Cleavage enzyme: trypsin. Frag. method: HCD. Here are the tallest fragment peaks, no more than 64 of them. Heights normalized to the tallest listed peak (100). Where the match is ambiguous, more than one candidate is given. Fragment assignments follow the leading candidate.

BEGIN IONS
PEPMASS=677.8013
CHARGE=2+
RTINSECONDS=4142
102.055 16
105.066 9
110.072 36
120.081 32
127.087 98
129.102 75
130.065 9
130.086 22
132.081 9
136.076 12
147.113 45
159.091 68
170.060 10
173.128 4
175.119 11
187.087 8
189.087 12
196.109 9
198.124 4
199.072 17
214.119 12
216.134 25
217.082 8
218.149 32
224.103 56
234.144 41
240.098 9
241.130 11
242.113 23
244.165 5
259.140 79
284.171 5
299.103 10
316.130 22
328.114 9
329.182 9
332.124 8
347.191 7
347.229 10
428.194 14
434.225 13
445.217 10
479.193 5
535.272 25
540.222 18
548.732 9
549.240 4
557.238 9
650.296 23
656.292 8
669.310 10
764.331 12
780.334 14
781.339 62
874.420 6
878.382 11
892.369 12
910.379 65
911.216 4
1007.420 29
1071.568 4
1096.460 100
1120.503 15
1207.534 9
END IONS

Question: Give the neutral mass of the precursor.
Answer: 1353.588 Da, where the mass equals 2 times (m/z − 1.00728).

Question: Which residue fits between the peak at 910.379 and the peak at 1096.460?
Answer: The difference is 186.081, which corresponds to tryptophan (W), residue mass 186.079.

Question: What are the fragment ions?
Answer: y9 = 1096.460, b2 = 259.140, y1-H2O = 129.102, immonium W = 159.091, y8 = 910.379, y7 = 781.339, y1 = 147.113, y2 = 218.149, y5 = 535.272, y6 = 650.296, b2-NH3 = 242.113, y1-NH3 = 130.086, internal-WE = 316.130, y9-NH3++ = 540.222, internal-DT-H2O = 199.072, immonium E = 102.055, b3-NH3 = 428.194, y4 = 434.225, y8-H2O = 892.369, internal-TS = 189.087, b2-H2O = 241.130, b3 = 445.217, b4-NH3 = 557.238, y3-H2O = 329.182, y9++ = 548.732, y10-NH3 = 1207.534, internal-DT = 217.082, y3 = 347.191

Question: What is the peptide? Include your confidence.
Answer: (carb)-SKWEMDTSEAK (prob. 0.99)

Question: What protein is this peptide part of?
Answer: YLP motif-containing protein 1 (YLPM1, P49750), residues 2043 to 2053.

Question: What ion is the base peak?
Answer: The ion observed at m/z 1096.460 is y9. It represents the last 9 residues (WEMDTSEAK), charge 1+.

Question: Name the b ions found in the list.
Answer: b2 and b3.

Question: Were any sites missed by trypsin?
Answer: missed=1; after K2.